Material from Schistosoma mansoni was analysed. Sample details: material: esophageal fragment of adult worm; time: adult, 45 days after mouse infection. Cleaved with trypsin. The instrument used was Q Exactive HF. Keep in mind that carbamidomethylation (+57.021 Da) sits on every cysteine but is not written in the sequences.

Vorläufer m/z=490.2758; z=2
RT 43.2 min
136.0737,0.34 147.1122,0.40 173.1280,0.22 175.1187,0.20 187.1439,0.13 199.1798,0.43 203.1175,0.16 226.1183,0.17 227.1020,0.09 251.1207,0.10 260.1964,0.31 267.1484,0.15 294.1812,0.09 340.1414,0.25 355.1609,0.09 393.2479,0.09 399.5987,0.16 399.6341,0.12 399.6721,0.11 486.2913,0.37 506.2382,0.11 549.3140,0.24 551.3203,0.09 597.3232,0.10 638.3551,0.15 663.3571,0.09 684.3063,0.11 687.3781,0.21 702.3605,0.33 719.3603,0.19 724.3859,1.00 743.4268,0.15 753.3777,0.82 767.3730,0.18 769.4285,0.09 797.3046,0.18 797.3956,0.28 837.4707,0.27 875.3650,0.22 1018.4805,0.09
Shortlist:
#1 AAISETFIK [high, 99%]
Mods: none
Elemental formula: C45H74N10O14
Precursor error: -1.6 ppm
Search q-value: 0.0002
Neutral mass: 978.537 Da
Residues the ladder does not order: S4-F7
Annotated peaks:
724.3859: y6
147.1122: y1
260.1964: y2
837.4707: y7